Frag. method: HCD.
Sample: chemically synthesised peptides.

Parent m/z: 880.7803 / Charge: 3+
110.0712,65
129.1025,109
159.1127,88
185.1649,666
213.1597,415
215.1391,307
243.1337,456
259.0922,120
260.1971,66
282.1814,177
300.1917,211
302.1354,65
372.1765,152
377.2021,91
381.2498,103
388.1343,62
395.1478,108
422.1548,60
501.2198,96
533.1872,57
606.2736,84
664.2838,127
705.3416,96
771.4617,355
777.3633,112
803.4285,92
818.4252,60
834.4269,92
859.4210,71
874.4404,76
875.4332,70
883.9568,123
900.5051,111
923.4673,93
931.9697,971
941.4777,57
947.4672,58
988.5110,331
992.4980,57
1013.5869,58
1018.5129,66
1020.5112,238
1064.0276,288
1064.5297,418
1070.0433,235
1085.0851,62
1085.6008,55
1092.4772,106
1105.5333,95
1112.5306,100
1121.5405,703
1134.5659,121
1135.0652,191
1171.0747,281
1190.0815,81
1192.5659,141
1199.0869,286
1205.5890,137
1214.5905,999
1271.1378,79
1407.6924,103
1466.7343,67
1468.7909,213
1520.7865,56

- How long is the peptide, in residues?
  25 amino acid residues.

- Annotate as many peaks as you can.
  1214.5905 -> y23 2+ | 1121.5405 -> y21 2+ | 185.1649 -> a2 | 243.1337 -> EI internal | 1064.5297 -> y20 2+ isotope | 213.1597 -> b2 | 215.1391 -> EI-CO internal | 1064.0276 -> y20 2+ | 1171.0747 -> y22 2+ | 1020.5112 -> y19 2+ | 300.1917 -> b3 | 282.1814 -> b3-H2O | 1192.5659 -> y11 | 1205.5890 -> y23-H2O 2+ | 883.9568 -> y16 2+ | 129.1025 -> y1-H2O | 381.2498 -> b4-H2O | 1407.6924 -> y13 | 1112.5306 -> y21-H2O 2+ | 705.3416 -> y6 | 1105.5333 -> y10 | 834.4269 -> y15 2+ | 377.2021 -> y3 | 606.2736 -> y5 | 1271.1378 -> y24 2+ | 1018.5129 -> y9 | 302.1354 -> SVD internal | 818.4252 -> y7 | 947.4672 -> y8 | 941.4777 -> y17 2+ | 1520.7865 -> y14

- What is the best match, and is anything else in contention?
  * VLSVDSGTDVFLSKSSAEIVNDTEK (confidence 0.99)